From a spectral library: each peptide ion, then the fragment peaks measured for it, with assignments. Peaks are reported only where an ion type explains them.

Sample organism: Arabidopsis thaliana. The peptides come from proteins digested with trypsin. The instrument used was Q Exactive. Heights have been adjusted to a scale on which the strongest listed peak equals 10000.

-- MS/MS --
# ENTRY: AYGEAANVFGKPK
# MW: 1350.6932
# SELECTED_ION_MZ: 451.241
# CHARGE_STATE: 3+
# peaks
peak 466.276 / 2375 (y9++)
peak 559.309 / 4568 (y11++)
peak 576.355 / 10000 (y5)
peak 675.422 / 3074 (y6)
peak 789.466 / 5200 (y7)
peak 860.507 / 3345 (y8)
peak 931.539 / 3799 (y9)
ID confidence: confident

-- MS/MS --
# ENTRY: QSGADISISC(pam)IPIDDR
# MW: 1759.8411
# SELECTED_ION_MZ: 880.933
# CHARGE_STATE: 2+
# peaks
peak 442.160 / 2281 (b5-NH3)
peak 555.249 / 425 (b6-NH3)
peak 572.275 / 299 (b6)
peak 615.313 / 4836 (y5)
peak 641.286 / 715 (b7-H2O)
peak 659.302 / 244 (b7)
peak 728.394 / 454 (y6)
peak 871.931 / 2898 (p-H2O++)
peak 902.447 / 1504 (y7)
peak 989.476 / 6929 (y8)
peak 1102.566 / 2834 (y9)
peak 1189.595 / 10000 (y10)
peak 1302.683 / 2479 (y11)
peak 1417.713 / 2244 (y12)
peak 1545.769 / 2181 (y14)
ID confidence: probable

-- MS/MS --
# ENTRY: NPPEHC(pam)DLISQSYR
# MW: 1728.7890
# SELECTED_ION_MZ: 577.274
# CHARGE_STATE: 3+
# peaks
peak 425.222 / 1309 (y3)
peak 553.274 / 1299 (y4)
peak 623.272 / 655 (y5-NH3)
peak 640.310 / 10000 (y5)
peak 646.806 / 2192 (y10++)
peak 653.242 / 693 (int PEHC(pam)D)
peak 753.400 / 2708 (y6)
peak 759.858 / 3369 (y12++)
peak 866.479 / 846 (y7)
peak 977.415 / 815 (b8)
peak 981.504 / 952 (y8)
peak 1155.558 / 938 (y9)
ID confidence: probable

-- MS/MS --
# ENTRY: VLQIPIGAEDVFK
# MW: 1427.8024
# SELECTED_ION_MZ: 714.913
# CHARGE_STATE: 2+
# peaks
peak 341.215 / 4319 (b3)
peak 508.277 / 421 (y4)
peak 583.276 / 717 (int PIGAED)
peak 637.331 / 284 (y5)
peak 765.383 / 895 (y7)
peak 878.463 / 486 (y8)
peak 975.519 / 10000 (y9)
peak 1088.596 / 818 (y10)
ID confidence: confident